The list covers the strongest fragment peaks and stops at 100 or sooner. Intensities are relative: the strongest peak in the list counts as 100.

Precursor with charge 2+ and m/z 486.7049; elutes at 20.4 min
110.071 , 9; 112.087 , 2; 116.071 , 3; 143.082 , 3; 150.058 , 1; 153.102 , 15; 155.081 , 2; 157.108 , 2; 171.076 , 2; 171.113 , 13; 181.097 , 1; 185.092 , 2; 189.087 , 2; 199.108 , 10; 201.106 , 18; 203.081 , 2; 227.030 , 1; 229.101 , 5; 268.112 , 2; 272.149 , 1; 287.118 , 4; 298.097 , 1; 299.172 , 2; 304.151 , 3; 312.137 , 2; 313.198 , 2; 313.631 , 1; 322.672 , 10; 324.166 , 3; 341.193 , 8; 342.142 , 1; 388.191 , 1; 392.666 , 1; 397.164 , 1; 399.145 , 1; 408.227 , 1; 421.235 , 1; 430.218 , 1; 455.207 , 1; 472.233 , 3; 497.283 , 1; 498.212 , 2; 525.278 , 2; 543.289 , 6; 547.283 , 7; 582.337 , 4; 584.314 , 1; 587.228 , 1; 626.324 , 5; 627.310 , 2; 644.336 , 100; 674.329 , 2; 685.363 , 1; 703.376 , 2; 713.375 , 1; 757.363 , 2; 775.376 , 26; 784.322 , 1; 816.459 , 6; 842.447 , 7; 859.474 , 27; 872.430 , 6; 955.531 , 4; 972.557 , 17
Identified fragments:
150.058,y1 +M
287.118,y2 +H
313.631,y5++ +HCV
342.142,y6++ +G
784.322,y7 +T
392.666,y7++
189.087,b2 +ST
587.228,b6
171.076,b2-H2O
110.071,immonium H
Candidate: STTGHCVHM [0.90]
Monoisotopic mass: 971.3953 Da
Mass error: -0.1 ppm
Explained intensity: 6%
Backbone bonds with an ion: 6 of 8
Measured neutral mass: 971.395 Da
Probably mixed in: TPMPSRPST (2+), giving b2 199.108, y3 304.151, y5 547.283, y6 644.336, y7 775.376, y8 872.430

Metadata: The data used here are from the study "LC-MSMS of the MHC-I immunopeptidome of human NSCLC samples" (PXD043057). Sample source (organism): Homo sapiens. Conditions of this sample: material: lung tumor tissue; clinical group: non-small cell lung carcinoma; extract: MHC class I immunoprecipitation (W6/32), eluted peptides. The peptides under study were measured in the absence of a protease digestion step. These spectra were measured on orbitrap.